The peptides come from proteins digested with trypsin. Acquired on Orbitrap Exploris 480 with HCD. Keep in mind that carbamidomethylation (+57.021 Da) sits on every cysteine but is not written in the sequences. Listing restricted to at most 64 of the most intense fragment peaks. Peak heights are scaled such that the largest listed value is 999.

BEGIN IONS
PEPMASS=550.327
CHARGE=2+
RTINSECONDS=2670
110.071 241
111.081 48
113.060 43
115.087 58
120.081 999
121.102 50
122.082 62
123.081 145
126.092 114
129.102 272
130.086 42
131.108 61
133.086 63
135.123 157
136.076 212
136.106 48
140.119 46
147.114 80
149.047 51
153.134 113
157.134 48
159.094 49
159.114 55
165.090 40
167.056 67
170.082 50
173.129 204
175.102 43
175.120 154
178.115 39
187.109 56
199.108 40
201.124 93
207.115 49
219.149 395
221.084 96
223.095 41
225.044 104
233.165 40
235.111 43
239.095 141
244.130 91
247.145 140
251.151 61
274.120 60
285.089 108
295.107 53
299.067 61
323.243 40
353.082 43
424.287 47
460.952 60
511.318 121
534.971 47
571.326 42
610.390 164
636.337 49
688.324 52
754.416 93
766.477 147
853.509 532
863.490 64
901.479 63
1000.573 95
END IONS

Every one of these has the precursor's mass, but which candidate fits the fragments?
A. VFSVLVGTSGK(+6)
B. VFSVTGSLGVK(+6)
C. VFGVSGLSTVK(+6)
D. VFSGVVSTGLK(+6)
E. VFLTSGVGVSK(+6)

Best fit: D

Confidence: 99%
Fragment annotation: imm F 120.081 | y9 853.509 | a2 219.149 | y6 610.390 | y1-H2O 135.123 | y8 766.477 | b2 247.145 | y5 511.318 | y1 153.134 | y10 1000.573 | internal SGV 244.130 | internal VS 187.109 | internal VS-CO 159.114 | y1-NH3 136.106 | y4 424.287 | b6-H2O 571.326 | y3 323.243